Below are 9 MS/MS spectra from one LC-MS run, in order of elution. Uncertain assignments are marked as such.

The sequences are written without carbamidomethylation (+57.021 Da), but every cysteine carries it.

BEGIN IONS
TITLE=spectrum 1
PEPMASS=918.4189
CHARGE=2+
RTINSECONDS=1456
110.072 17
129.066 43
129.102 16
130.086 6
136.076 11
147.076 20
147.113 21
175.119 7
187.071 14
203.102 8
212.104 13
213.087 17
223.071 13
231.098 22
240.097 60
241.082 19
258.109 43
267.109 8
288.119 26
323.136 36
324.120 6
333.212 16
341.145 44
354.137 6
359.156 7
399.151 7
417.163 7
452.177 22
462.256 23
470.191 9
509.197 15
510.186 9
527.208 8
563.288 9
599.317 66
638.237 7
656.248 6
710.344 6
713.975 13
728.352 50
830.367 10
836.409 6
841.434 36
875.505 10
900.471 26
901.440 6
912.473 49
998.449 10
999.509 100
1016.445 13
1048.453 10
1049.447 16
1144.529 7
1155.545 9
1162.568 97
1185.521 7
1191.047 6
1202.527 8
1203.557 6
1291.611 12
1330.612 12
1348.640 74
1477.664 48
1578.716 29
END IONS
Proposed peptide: EQTEGEYSALEHESVK (very strong)
Mods: none; Elemental formula: C77H118N20O32; Calculated mass: 1834.8221 Da; Precursor error: +0.6 ppm
Peaks accounted for: 147.113 (y1+); 333.212 (y3+); 462.256 (y4+); 599.317 (y5+); 728.352 (y6+); 841.434 (y7+); 912.473 (y8+); 999.509 (y9+); 1162.568 (y10+); 1291.611 (y11+); 1348.640 (y12+); 1477.664 (y13+); 1578.716 (y14+); 258.109 (b2+); 359.156 (b3+); 129.102 (y1-H2O+); 130.086 (y1-NH3+); 710.344 (y6-H2O+); 1330.612 (y12-H2O+); 240.097 (b2-H2O+); 241.082 (b2-NH3+); 341.145 (b3-H2O+); 470.191 (b4-H2O+); 527.208 (b5-H2O+); 656.248 (b6-H2O+); 187.071 (internal-EG); 203.102 (internal-TE-CO); 213.087 (internal-TE-H2O); 231.098 (internal-TE); 267.109 (internal-EH); 288.119 (internal-TEG); 354.137 (internal-HES); 417.163 (internal-TEGE); 110.072 (imm(H)); 136.076 (imm(Y))

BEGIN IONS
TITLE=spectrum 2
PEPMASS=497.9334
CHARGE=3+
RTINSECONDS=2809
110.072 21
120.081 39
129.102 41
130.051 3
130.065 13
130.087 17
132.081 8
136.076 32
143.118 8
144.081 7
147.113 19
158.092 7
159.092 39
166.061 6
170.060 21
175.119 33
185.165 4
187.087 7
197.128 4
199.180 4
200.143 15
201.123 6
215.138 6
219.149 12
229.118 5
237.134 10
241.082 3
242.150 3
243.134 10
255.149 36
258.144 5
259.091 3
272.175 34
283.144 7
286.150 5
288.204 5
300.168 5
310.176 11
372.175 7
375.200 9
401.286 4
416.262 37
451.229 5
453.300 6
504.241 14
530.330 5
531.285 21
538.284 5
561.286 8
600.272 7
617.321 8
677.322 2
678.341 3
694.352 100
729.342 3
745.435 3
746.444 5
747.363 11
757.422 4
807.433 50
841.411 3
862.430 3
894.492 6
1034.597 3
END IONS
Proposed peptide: ERGEQLAVEYGIK (weak)
Peaks accounted for: 147.113 (y1+); 286.150 (b2+); 600.272 (b5+); 129.102 (y1-H2O+); 130.087 (y1-NH3+); 136.076 (imm(Y))

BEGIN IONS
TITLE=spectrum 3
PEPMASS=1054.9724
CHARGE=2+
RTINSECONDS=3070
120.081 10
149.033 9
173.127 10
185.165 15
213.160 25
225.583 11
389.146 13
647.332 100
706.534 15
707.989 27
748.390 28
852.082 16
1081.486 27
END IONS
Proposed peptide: LVLCDTYYSDMTPTTSNK (weak)
Peaks accounted for: 647.332 (y6+); 748.390 (y7+); 1081.486 (y10+); 213.160 (b2+); 185.165 (a2+); 389.146 (internal-LCD)

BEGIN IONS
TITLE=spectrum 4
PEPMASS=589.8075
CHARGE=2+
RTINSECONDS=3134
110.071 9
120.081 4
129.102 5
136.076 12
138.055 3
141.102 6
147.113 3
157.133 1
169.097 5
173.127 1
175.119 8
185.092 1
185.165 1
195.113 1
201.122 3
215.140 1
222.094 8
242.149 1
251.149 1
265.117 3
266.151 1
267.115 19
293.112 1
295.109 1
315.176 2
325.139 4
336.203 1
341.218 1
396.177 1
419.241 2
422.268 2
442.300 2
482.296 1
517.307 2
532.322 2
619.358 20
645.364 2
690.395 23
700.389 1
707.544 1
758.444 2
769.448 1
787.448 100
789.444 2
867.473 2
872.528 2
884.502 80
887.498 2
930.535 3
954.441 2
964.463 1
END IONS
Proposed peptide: MYPPASILMR (very strong)
Mods: none; Elemental formula: C53H87N13O13S2; Calculated mass: 1177.5988 Da; Precursor error: +1.4 ppm
Peaks accounted for: 175.119 (y1+); 419.241 (y3+); 532.322 (y4+); 619.358 (y5+); 690.395 (y6+); 787.448 (y7+); 884.502 (y8+); 295.109 (b2+); 769.448 (y7-H2O+); 867.473 (y8-NH3+); 267.115 (a2+); 141.102 (internal-PA-CO); 169.097 (internal-PA); 173.127 (internal-SI-CO); 195.113 (internal-PP); 201.122 (internal-SI); 266.151 (internal-PPA); 482.296 (internal-PASIL); 136.076 (imm(Y))

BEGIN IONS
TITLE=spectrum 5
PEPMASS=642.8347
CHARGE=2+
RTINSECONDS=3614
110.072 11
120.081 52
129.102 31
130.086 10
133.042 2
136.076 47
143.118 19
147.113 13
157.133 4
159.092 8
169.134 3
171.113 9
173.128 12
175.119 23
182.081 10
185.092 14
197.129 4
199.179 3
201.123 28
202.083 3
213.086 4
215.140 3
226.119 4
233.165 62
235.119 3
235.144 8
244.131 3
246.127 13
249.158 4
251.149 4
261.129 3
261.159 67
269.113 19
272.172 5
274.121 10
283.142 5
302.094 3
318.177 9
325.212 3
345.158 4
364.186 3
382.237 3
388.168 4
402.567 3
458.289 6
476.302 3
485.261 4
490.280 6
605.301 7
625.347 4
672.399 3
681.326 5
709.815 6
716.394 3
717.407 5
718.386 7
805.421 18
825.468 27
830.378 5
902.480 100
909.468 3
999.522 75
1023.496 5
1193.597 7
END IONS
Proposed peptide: GIDPPSLDMLAR (very strong)
Mods: none; Elemental formula: C55H93N15O18S; Calculated mass: 1283.6544 Da; Precursor error: +0.4 ppm
Peaks accounted for: 175.119 (y1+); 490.280 (y4+); 605.301 (y5+); 718.386 (y6+); 805.421 (y7+); 902.480 (y8+); 999.522 (y9+); 171.113 (b2+); 143.118 (a2+)

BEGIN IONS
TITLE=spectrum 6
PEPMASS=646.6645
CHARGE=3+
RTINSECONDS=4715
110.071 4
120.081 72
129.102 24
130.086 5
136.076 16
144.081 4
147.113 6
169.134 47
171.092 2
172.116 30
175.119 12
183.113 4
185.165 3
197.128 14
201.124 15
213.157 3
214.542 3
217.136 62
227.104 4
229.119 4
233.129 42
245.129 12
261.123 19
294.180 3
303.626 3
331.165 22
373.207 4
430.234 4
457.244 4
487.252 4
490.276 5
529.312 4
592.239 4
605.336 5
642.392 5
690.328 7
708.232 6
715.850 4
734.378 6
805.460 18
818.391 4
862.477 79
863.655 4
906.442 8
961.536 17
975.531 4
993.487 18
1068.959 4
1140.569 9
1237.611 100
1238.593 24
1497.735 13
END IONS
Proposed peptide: MIPVPYPFSMEEELKK (strong)
Mods: none; Elemental formula: C90H140N18O25S2; Calculated mass: 1936.9678 Da; Precursor error: +2.0 ppm
Peaks accounted for: 147.113 (y1+); 993.487 (y8+); 1140.569 (y9+); 1237.611 (y10+); 1497.735 (y12+); 245.129 (b2+); 129.102 (y1-H2O+); 130.086 (y1-NH3+); 217.136 (a2+); 294.180 (internal-PVP); 457.244 (internal-PVPY); 120.081 (imm(F)); 136.076 (imm(Y))

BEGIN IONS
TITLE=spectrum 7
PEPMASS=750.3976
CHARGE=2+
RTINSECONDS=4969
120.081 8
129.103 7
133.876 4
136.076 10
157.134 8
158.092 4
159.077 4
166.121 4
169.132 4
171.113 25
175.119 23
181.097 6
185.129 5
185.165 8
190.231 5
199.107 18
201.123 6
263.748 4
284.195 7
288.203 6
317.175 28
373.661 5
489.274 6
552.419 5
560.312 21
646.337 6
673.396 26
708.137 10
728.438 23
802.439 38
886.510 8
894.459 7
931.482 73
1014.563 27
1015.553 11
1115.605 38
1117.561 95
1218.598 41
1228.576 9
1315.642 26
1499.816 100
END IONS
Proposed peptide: LAPTWEELANSLR (very strong)
Mods: none; Elemental formula: C67H106N18O21; Calculated mass: 1498.7780 Da; Precursor error: +1.8 ppm
Peaks accounted for: 175.119 (y1+); 288.203 (y2+); 489.274 (y4+); 560.312 (y5+); 673.396 (y6+); 802.439 (y7+); 931.482 (y8+); 1117.561 (y9+); 1218.598 (y10+); 1315.642 (y11+); 185.129 (b2+); 158.092 (y1-NH3+); 157.134 (a2+); 171.113 (internal-PT-CO); 181.097 (internal-PT-H2O); 199.107 (internal-PT); 201.123 (internal-SL)

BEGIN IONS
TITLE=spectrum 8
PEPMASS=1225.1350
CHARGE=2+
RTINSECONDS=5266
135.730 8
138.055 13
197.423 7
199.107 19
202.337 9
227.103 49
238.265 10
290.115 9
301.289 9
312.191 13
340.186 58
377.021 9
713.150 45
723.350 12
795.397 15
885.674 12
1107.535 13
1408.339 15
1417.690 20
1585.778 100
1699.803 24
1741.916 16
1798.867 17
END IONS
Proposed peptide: TPIPEIVNPASTSLYAYTNLER (strong)
Mods: none; Elemental formula: C110H173N27O36; Calculated mass: 2448.2537 Da; Precursor error: +0.7 ppm
Peaks accounted for: 795.397 (y6+); 1417.690 (y12+); 1585.778 (y14+); 1699.803 (y15+); 1798.867 (y16+); 199.107 (b2+); 312.191 (b3+); 227.103 (internal-PE); 340.186 (internal-IPE)

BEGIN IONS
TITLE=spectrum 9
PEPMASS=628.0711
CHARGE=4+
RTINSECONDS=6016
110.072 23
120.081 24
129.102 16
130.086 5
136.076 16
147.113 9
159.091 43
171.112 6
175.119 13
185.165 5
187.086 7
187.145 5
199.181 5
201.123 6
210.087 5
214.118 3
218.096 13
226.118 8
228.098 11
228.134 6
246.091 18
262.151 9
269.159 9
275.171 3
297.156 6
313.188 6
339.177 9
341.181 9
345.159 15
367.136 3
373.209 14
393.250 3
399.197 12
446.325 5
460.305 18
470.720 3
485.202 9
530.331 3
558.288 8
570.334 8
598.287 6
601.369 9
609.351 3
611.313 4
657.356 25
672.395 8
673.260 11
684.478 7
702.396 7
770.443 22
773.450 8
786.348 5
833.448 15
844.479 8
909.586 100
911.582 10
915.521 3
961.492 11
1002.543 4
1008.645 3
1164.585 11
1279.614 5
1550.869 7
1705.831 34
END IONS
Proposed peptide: INPQHTIPTIDDNGFRLWESR (strong)
Mods: none; Elemental formula: C111H169N33O34; Calculated mass: 2508.2510 Da; Precursor error: +1.7 ppm
Peaks accounted for: 175.119 (y1+); 262.151 (y2+); 1164.585 (y9+); 1279.614 (y10+); 1705.831 (y14+); 228.134 (b2+); 1002.543 (b9+); 110.072 (imm(H)); 120.081 (imm(F)); 159.091 (imm(W))

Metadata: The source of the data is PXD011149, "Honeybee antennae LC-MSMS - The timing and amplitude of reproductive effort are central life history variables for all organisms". Taxon: Apis mellifera. The study asks why honey bees selected for royal jelly production raise far more queens, focusing on sensory differences in nurse bees. Antennal proteomes of nurse bees from unselected Italian bees and royal jelly bees (3 colonies each) were compared by label-free quantification. Nurse bee antennae homogenized in liquid nitrogen, urea/thiourea/CHAPS lysis, trypsin digestion, high pH reversed-phase fractionation into 7 fractions; nano-LC-MS/MS on Q Exactive HF with EASY-nLC 1200; label-free quantification in PEAKS. For digestion, trypsin was used.